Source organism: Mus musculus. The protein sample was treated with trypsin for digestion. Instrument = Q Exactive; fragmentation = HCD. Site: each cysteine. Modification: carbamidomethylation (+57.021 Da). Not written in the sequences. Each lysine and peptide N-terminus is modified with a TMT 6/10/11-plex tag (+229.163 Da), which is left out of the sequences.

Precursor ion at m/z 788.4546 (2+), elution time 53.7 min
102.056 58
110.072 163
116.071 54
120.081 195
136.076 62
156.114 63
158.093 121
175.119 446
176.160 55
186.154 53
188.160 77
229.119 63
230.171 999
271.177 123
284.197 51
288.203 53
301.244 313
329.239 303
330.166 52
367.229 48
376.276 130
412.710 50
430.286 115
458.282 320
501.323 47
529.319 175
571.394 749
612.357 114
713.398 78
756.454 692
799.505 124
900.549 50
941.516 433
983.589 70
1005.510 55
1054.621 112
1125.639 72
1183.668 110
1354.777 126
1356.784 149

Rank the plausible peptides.
VEAM(+15.99)TLDLAVLR [almost certain, 99%]

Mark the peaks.
102.056 immonium E | 158.093 y1-NH3 | 175.119 y1 | 229.119 int. LD | 230.171 tag ion | 271.177 y2-NH3 | 284.197 int. LAV | 288.203 y2 | 301.244 a1 | 329.239 b1 | 330.166 int. TLD | 430.286 a2 | 458.282 b2 | 501.323 a3 | 529.319 b3 | 571.394 y5 | 612.357 b4-CH4SO | 756.454 prec-CH4SO²⁺ | 799.505 y7 | 900.549 y8 | 941.516 b7-CH4SO | 983.589 y9-CH4SO | 1005.510 b7 | 1054.621 y10-CH4SO | 1125.639 b9-CH4SO | 1183.668 y11-CH4SO

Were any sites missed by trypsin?
None were missed.

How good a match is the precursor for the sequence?
Calculation gives m/z 788.4525, hence an error of +2.6 ppm.

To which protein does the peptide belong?
WW domain-containing oxidoreductase (Wwox, Q91WL8), residues 177 to 188.

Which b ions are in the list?
b1, b2, b3 and b7.